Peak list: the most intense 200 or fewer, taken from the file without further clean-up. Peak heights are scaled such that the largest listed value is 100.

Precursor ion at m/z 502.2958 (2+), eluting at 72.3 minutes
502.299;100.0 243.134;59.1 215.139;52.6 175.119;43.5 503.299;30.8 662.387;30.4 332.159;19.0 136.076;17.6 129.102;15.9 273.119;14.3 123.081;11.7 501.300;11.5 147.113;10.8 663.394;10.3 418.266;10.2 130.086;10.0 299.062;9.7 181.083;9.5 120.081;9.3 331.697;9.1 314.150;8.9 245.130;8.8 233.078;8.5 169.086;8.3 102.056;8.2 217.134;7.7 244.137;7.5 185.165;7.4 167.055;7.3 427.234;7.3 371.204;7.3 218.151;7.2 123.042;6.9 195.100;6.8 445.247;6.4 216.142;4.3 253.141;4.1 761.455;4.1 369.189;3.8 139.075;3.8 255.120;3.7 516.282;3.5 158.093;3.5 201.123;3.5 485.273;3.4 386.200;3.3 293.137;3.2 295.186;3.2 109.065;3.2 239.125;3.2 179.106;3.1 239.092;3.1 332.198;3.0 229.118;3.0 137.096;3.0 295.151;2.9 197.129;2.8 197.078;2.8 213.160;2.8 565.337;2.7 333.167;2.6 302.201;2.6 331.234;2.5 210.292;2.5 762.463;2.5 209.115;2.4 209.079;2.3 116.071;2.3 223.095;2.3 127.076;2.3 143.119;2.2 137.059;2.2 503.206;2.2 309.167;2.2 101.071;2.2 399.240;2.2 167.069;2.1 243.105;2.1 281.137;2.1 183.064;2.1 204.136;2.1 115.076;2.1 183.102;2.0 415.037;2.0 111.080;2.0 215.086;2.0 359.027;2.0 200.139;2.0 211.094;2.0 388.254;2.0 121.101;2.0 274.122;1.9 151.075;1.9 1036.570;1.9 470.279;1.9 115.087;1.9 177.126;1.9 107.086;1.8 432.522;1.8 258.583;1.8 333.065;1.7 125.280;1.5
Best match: LEVPFSLAK [99%]
Modified residues: none | Formula: C48H78N10O13 | Intensity explained: 39% | Neutral mass: 1002.577 Da | Order not shown by the fragments: L1-E2
Matched peaks: 147.113 is y1; 218.151 is y2; 331.234 is y3; 418.266 is y4; 565.337 is y5; 662.387 is y6; 331.697 is y6^2+; 761.455 is y7; 243.134 is b2; 129.102 is y1-H2O; 130.086 is y1-NH3; 200.139 is y2-H2O; 201.123 is y2-NH3; 215.139 is a2; 314.150 is int. PFS-H2O; 332.159 is int. PFS; 445.247 is int. PFSL; 516.282 is int. PFSLA; 102.056 is imm(E); 120.081 is imm(F); 216.142 is a2 13C; 244.137 is b2 13C; 332.198 is y6^2+ 13C; 663.394 is y6 13C; 762.463 is y7 13C

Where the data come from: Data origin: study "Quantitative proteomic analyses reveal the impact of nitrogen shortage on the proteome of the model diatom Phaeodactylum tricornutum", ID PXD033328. Organism: Phaeodactylum tricornutum. Experimental condition: strain: Pt1 CCMP2561; material: cells; time: 7 days. The proteins were cleaved with trypsin. Instrument used: Q Exactive HF. Fragmentation used: HCD.